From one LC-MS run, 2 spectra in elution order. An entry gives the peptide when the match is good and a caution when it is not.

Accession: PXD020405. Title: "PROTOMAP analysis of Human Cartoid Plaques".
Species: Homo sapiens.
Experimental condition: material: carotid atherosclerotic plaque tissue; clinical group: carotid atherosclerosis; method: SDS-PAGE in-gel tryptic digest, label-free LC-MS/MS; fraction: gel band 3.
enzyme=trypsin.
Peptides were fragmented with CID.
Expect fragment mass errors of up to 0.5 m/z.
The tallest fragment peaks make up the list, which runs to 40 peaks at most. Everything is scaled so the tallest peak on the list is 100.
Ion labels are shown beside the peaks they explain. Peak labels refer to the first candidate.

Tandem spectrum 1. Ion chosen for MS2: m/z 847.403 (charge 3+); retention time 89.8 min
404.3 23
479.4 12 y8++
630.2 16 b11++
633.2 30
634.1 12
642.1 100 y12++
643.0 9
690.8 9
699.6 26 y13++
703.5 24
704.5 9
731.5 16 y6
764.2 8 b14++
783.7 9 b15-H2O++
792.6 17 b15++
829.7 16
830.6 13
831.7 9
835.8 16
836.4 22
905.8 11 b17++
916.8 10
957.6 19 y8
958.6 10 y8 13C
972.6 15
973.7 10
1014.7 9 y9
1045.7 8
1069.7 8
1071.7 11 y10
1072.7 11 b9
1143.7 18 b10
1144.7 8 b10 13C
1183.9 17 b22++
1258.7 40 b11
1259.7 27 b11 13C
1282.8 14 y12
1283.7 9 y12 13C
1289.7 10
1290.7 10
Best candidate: KIDAAQNW[Dioxidation]LADPNGGPEGEEQIR - 0.35

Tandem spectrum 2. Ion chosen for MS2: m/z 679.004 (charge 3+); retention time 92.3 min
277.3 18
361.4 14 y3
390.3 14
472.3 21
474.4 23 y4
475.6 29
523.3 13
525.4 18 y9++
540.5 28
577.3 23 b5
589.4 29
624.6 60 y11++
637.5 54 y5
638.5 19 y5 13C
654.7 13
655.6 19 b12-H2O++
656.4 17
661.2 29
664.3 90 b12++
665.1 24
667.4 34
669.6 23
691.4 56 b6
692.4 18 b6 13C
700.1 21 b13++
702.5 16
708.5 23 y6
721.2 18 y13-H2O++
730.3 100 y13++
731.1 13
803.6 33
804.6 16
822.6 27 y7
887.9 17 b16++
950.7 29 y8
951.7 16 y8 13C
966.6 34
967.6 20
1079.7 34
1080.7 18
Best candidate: DTSC[Propionamide]VNPPTVQNAYIVSR - 0.70